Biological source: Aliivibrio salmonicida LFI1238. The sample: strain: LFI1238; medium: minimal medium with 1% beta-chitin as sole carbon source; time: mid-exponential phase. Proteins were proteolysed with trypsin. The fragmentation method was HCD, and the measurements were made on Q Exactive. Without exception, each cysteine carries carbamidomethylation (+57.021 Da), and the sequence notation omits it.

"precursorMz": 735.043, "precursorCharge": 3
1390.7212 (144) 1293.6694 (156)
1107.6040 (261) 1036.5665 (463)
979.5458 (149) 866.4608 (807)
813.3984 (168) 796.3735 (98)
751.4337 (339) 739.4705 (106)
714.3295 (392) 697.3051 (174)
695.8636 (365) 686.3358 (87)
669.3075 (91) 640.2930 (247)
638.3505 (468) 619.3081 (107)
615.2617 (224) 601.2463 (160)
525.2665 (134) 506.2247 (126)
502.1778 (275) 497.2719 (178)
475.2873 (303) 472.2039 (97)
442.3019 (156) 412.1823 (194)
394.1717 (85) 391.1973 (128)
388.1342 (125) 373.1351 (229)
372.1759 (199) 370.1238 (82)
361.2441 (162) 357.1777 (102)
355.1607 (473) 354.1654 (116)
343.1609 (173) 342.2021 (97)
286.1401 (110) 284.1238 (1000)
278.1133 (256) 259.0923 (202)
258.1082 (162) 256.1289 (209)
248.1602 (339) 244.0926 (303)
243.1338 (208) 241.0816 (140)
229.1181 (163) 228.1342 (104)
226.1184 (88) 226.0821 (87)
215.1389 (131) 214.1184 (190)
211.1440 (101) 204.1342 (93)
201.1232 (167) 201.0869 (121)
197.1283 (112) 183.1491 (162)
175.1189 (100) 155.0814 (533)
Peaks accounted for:
248.16: y2 +TK
361.24: y3 +L
475.29: y4 +N
638.35: y5 +Y
751.43: y6 +I
866.46: y7 +D
979.55: y8 +I
1036.57: y9 +G
1107.60: y10 +A
1293.67: y12 +GE
1390.72: y13 +P
695.86: y13^2+
214.12: b2 +VN
343.16: b3 +E
472.20: b4 +E
601.25: b5 +E
714.33: b6 +L
813.40: b7 +V
697.31: b6-NH3
796.37: b7-NH3
686.34: a6
155.08: int. PG
197.13: int. VP
201.09: int. EA
201.12: int. ID-CO
215.14: int. LT
226.08: int. NE-H2O
228.13: int. NL
229.12: int. ID
241.08: int. EE-H2O
243.13: int. EL
244.09: int. NE
258.11: int. GEA
259.09: int. EE
278.11: int. YN
284.12: int. PGE
286.14: int. GID
342.20: int. ELV
354.17: int. EEL-H2O
355.16: int. PGEA
357.18: int. AGID
370.12: int. EEE-H2O
372.18: int. EEL
373.14: int. NEE
388.13: int. EEE
391.20: int. IYN
412.18: int. PGEAG
502.18: int. NEEE
506.22: int. DIYN
525.27: int. PGEAGI
Best candidate: VNEEELVPGEAGIDIYNLTK
Assignment confidence: almost certain, 99%
Other candidates: -
Modified residues: none
Formula: C97H155N23O35
Cleavages seen: 16 of 19
Organism: Aliivibrio salmonicida
Neutral mass: 2202.107 Da
Order taken from the database: V1-N2, G9-E10, T19-K20